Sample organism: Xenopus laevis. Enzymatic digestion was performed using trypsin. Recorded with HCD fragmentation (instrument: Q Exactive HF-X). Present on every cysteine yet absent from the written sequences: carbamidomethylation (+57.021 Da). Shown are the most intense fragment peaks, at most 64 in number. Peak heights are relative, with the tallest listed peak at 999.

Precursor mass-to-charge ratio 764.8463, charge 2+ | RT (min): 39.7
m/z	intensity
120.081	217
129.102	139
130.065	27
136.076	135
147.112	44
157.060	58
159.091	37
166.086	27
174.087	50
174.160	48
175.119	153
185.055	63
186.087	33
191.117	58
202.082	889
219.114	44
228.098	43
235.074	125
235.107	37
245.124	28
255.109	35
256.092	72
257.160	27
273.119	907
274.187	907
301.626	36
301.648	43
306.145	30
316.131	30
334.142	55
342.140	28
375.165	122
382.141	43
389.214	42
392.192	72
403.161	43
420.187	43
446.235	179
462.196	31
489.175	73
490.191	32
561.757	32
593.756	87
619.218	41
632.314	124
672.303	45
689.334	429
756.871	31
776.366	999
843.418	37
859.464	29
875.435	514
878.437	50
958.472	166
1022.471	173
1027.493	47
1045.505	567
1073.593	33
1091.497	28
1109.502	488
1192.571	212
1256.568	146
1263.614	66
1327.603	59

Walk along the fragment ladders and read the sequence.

The precursor is at m/z 764.8463, its charge is 2+, and its neutral mass is 1527.678 Da.

y ladder from the C-terminus, baseline water + proton = 19.018:
y1 175.119: +156.101 = R
y2 274.187: +99.068 = V
y3 389.214: +115.027 = D
y4 446.235: +57.021 = G
y5 632.314: +186.079 = W
y6 689.334: +57.020 = G
y7 776.366: +87.032 = S
y8 875.435: +99.069 = V
y9 1022.471: +147.036 = M(+15.99)
y10 1109.502: +87.031 = S
y11 1256.568: +147.066 = F
y12 1327.603: +71.035 = A
From the last y ion up to MH+: 201.08 = a gap that may be N + S (this step gives no order)

b series, N-terminal residue first, counted from a proton (1.007):
b2 202.082: +201.075 = a gap that may be N + S (this step gives no order)
b3 273.119: +71.037 = A
b4 420.187: +147.068 = F

These singly charged ions give only part of the sequence: <gap 201.075>AFSM(ox)VSGWGDVR.

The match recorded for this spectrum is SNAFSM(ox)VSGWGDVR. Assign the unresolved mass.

SN accounts for the 201.075 gap (calc. 201.075).
Its calculated mass is 1527.678 Da, and the precursor gives 1527.678.

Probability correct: 99%
Interpreted peaks: 776.366 y7 | 273.119 b3 | 274.187 y2 | 202.082 b2 | 1045.505 y10-64 | 875.435 y8 | 1109.502 y10 | 689.334 y6 | 120.081 imm F | 1192.571 y11-64 | 446.235 y4 | 1022.471 y9 | 958.472 y9-64 | 175.119 y1 | 1256.568 y11 | 235.074 int. SM(ox) | 632.314 y5 | 392.192 a4 | 256.092 b3-17 | 1263.614 y12-64 | 185.055 b2-17 | 1327.603 y12 | 191.117 int. AF-28 | 334.142 int. SM(ox)V | 174.087 a2 | 672.303 y6-17 | 219.114 int. AF | 403.161 b4-17 | 420.187 b4 | 382.141 int. FSM(ox) | 389.214 y3 | 159.091 imm W | 235.107 int. FS | 255.109 b3-18 | 186.087 int. NA | 490.191 b5-17 | 306.145 int. AFS | 316.131 int. SM(ox)V-18 | 245.124 a3 | 1091.497 y10-18 | 257.160 y2-17